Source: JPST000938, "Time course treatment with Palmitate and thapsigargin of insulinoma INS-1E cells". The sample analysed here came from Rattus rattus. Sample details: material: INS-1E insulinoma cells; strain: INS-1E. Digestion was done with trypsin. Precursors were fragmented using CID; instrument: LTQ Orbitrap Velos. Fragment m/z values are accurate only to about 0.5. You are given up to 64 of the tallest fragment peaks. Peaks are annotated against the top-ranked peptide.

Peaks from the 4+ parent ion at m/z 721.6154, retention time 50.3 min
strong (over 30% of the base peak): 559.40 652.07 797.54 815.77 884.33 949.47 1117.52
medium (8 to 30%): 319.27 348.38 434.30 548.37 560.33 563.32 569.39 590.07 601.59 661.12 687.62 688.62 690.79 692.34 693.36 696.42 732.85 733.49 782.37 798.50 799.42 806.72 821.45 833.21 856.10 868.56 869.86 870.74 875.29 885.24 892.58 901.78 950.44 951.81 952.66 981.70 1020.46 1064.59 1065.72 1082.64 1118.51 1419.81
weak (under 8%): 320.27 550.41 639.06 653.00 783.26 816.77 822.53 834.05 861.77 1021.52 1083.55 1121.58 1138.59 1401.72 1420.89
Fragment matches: 319.27 y3, 434.30 y4, 563.32 y5, 692.34 y6, 821.45 y7, 949.47 y9, 1020.46 y10, 1117.52 y11, 559.40 y11^2+, 732.85 y14^2+, 782.37 y15^2+, 833.21 y16^2+, 901.78 y17^2+, 569.39 b2, 797.54 b4, 868.56 b5, 981.70 b6, 1082.64 b7, 661.12 b9^2+, 1419.81 b10, 815.77 b12^2+, 884.33 b13^2+, 590.07 b13^3+, 688.62 b17^3+, 856.10 b21^3+, 1064.59 b7-18, 652.07 b9-18^2+, 1401.72 b10-18, 806.72 b12-18^2+, 601.59 y17^3+ or b8-18^2+, 892.58 y8 or y17-18^2+, 693.36 y6 isotope, 798.50 b4 isotope, 822.53 y7 isotope, 950.44 y9 isotope, 1021.52 y10 isotope, 1065.72 b7-18 isotope, 1083.55 b7 isotope, 1118.51 y11 isotope, 1420.89 b10 isotope
Assignment: [iTRAQ8plex]-TYLDALTHTVPLHPAGAEEEDGSR (prob. 0.99)
PTMs: an iTRAQ 8-plex tag on the N-terminus | Precursor mass error: -1.0 ppm | Backbone bonds with an ion: 17 of 23 | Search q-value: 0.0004 | Source protein: Ankyrin repeat and sterile alpha motif domain containing 1A (Anks1a, A0A8I6AJG9) | Measured neutral mass: 2882.432 Da